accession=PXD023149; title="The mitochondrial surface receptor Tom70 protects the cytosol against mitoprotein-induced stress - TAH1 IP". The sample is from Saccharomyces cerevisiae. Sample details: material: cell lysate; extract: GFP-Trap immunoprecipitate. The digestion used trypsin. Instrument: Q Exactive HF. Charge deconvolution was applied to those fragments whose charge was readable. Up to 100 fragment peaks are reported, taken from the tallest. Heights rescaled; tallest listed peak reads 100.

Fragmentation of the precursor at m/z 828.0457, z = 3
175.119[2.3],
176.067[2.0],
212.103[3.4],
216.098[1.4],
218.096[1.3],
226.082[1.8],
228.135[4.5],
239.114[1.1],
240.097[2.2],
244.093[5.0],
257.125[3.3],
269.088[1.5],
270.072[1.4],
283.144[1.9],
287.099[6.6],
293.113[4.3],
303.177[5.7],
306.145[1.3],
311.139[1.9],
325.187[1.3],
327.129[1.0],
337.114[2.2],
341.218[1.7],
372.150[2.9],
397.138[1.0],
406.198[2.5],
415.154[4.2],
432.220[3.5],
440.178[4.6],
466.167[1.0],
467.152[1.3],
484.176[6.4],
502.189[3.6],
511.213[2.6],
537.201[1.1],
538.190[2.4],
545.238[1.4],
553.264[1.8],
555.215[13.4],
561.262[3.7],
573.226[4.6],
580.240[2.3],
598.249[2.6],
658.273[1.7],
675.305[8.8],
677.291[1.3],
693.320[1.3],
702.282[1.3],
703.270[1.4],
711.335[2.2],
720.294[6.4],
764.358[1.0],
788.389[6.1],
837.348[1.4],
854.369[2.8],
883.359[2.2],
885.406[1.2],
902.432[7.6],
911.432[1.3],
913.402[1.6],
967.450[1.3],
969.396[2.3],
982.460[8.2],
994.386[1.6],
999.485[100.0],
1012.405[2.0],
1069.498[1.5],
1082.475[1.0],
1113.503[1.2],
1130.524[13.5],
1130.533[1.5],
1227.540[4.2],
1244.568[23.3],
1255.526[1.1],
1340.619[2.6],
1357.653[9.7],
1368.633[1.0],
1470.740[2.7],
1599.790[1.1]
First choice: [Carbamyl]-DQQSAFYEILNMPNLNEEQR
Assignment confidence: 0.85
Elemental formula: C105H160N30O38S | Calculated monoisotopic mass: 2481.1231 Da | Precursor mass error: -3.1 ppm | Matched intensity: 86% | Bonds covered: 18 of 19 | Protein's organism: Staphylococcus aureus | Precursor neutral mass: 2481.115 Da
Peak assignments:
| m/z | ion |
|---|---|
| 175.119 | y1 |
| 212.103 | int(PN) |
| 216.098 | int(QS) |
| 226.082 | int(NE-H2O) |
| 228.135 | int(LN) |
| 244.093 | int(NE) |
| 257.125 | int(QQ) |
| 269.088 | b2-H2O |
| 270.072 | b2-NH3 |
| 283.144 | int(FY-CO) |
| 287.099 | b2 |
| 293.113 | int(YE) |
| 303.177 | y2 |
| 306.145 | int(SAF) |
| 311.139 | int(FY) |
| 325.187 | int(PNL) |
| 341.218 | int(ILN) |
| 406.198 | int(YEI) |
| 415.154 | b3 |
| 432.220 | y3 |
| 440.178 | int(FYE) |
| 484.176 | b4-H2O |
| 502.189 | b4 |
| 553.264 | int(FYEI) |
| 555.215 | b5-H2O |
| 561.262 | y4 |
| 573.226 | b5 |
| 658.273 | y5-NH3 |
| 675.305 | y5 |
| 702.282 | b6-H2O |
| 703.270 | b6-NH3 |
| 720.294 | b6 |
| 788.389 | y6 |
| 883.359 | b7 |
| 885.406 | y7-NH3 |
| 902.432 | y7 |
| 982.460 | y8-NH3 |
| 994.386 | b8-H2O |
| 999.485 | y8 |
| 1012.405 | b8 |
| 1113.503 | y9-NH3 |
| 1130.524 | y9 |
| 1227.540 | y10-NH3 |
| 1244.568 | y10 |
| 1340.619 | y11-NH3 |
| 1357.653 | y11 |
| 1470.740 | y12 |
| 1599.790 | y13 |